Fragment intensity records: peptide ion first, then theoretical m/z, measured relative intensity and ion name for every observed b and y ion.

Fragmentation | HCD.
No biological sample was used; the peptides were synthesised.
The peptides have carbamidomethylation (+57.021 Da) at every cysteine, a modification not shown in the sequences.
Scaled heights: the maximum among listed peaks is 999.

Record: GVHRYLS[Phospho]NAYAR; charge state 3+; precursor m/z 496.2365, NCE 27
157.097 307 b2
175.119 338 y1
225.632 169 b4++
246.156 292 y2
307.164 338 b5++
363.706 446 b6++
409.219 999 y3
450.257 138 b4
480.257 538 y4
539.745 154 b9++
594.299 599 y5
597.277 430 y9++
613.320 215 b5
665.806 799 y10++
726.405 108 b6
761.298 169 y6

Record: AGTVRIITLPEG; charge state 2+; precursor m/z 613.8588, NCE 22
302.135 889 y3
415.219 60 y4
463.295 40 b9++
511.821 50 b10++
516.266 30 y5
576.343 40 b11++
598.367 10 b6
711.451 100 b7
812.499 80 b8
925.583 999 b9

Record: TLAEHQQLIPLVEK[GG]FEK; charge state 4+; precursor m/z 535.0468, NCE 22
147.113 50 y1
215.139 310 b2
276.155 20 y2
286.176 20 b3
333.184 20 y4++
397.706 40 y5++
404.701 20 b7++
423.224 60 y3
447.240 90 y6++
461.243 100 b8++
503.782 20 y7++
517.785 190 b9++
529.303 20 y12+++
552.308 539 y8++
566.311 170 b10++
574.989 20 y13+++
608.850 40 y9++
618.004 40 y14+++
622.854 110 b11++
641.683 999 y15+++
664.358 10 b16+++
665.362 90 y4
672.388 30 b12++
679.377 70 y16+++
794.404 240 y5
808.395 10 b7
893.473 120 y6
921.479 50 b8
1006.557 20 y7
1034.563 100 b9
1103.609 210 y8

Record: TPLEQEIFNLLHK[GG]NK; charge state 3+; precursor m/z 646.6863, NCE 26
147.113 41 y1
199.108 265 b2
261.156 82 y2
312.192 184 b3
320.680 184 y4++
377.222 82 y5++
433.764 61 y6++
441.234 204 b4
490.785 61 y7++
503.294 163 y3
564.320 163 y8++
569.293 82 b5
620.862 184 y9++
640.353 551 y4
685.383 265 y10++
698.336 122 b6
718.383 102 b12++
749.412 591 y11++
753.437 245 y5
811.420 163 b7
813.934 815 y12++
839.452 41 b13++
866.521 61 y6
870.476 999 y13++
896.473 61 b14++
919.002 163 y14++
958.488 82 b8
980.564 82 y7
1072.531 163 b9
1127.632 41 y8
1185.615 82 b10
1298.699 41 b11

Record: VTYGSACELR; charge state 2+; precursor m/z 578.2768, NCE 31
175.119 240 y1
201.123 699 b2
288.203 90 y2
368.176 30 y6++
417.246 40 y3
478.219 250 y8++
528.743 50 y9++
577.276 160 y4
648.313 190 y5
735.345 290 y6
792.367 999 y7
955.430 959 y8
1056.478 200 y9